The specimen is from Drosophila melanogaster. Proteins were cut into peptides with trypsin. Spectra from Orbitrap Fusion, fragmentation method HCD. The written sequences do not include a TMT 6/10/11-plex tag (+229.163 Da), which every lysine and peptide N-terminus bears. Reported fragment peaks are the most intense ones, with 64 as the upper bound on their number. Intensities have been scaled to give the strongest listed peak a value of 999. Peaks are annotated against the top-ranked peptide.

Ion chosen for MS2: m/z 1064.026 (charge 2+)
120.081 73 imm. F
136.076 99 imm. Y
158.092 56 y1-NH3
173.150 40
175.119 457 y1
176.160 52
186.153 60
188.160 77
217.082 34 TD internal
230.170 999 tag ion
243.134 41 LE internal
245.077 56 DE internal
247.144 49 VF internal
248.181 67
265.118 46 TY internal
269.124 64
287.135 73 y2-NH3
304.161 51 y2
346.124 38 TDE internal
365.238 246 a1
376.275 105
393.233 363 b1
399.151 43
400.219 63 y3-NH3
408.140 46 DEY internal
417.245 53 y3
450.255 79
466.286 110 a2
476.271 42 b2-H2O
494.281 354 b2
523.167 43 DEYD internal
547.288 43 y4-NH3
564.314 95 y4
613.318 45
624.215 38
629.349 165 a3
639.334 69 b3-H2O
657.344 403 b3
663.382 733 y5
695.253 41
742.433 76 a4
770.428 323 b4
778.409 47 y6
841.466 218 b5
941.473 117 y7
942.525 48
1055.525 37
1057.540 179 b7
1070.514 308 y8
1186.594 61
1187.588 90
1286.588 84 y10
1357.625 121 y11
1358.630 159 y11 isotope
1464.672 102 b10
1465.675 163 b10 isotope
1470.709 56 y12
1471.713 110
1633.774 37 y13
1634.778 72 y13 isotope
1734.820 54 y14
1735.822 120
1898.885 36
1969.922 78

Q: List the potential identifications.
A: YTYLATDEYDVFLER
Confidence: firm, 99%

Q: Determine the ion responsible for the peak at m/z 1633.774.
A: m/z: 1633.774 | Ion: y13 | Description: the last 13 residues (YLATDEYDVFLER), charge 1+

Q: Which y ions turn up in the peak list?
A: y1, y2, y3, y4, y5, y6, y7, y8, y10, y11, y12, y13 and y14.

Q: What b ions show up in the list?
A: b1, b2, b3, b4, b5, b7 and b10.